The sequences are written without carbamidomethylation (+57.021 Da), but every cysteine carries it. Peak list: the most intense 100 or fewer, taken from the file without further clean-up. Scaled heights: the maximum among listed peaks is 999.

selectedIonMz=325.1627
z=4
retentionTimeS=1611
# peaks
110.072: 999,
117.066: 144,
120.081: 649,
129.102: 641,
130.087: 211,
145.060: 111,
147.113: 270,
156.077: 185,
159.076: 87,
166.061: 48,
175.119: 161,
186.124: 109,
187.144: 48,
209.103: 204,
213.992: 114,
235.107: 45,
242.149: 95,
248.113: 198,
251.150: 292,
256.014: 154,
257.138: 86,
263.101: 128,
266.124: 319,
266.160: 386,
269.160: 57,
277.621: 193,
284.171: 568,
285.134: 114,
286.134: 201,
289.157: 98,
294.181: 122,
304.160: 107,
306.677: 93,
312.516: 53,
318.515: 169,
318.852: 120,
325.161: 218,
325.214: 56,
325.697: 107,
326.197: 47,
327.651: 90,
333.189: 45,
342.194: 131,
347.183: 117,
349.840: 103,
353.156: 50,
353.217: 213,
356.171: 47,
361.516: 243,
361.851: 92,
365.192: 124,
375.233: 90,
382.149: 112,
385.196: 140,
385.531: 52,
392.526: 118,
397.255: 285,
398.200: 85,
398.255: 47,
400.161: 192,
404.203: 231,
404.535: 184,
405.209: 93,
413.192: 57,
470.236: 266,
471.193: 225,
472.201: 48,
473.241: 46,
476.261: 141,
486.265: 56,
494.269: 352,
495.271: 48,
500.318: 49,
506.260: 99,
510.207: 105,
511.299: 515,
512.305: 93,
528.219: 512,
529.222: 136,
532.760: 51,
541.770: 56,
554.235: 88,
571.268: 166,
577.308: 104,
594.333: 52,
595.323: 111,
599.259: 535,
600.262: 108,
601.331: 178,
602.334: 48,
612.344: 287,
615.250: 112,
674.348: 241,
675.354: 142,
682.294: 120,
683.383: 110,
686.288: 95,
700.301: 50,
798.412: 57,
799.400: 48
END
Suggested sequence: SGAHFDATNLHK
Probability correct: 0.99
PTMs: none
Matched intensity: 52%
Bond coverage: 11 of 11
Taxon: Homo sapiens
Neutral mass: 1296.622 Da
Order taken from the database: none
Identified fragments: 110.072 -> H immonium; 120.081 -> F immonium; 129.102 -> y1-H2O; 284.171 -> y2; 511.299 -> y4; 266.160 -> y2-H2O; 494.269 -> y4-NH3; 266.124 -> internal-GAH; 612.344 -> y5; 397.255 -> y3; 147.113 -> y1; 361.516 -> y9(3+); 404.203 -> y11(3+); 325.161 -> precursor(4+); 130.087 -> y1-NH3; 400.161 -> internal-HFD; 404.535 -> y11(3+) isotope; 117.066 -> a2; 385.196 -> y10(3+); 342.194 -> y6(2+); 365.192 -> internal-NLH; 615.250 -> b6; 595.323 -> y5-NH3; 145.060 -> b2; 683.383 -> y6; 686.288 -> b7; 306.677 -> y5(2+); 512.305 -> y4 isotope; 361.851 -> y9(3+) isotope; 798.412 -> y7; 413.192 -> internal-GAHF; 541.770 -> y9(2+); 594.333 -> y5-H2O; 385.531 -> y10(3+) isotope; 532.760 -> y9-H2O(2+); 353.156 -> b4; 495.271 -> y4-NH3 isotope; 398.255 -> y3 isotope; 356.171 -> internal-AHF; 473.241 -> y8(2+); 333.189 -> y6-H2O(2+)

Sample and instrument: Sample from Homo sapiens. Proteolysis: trypsin. These are HCD spectra.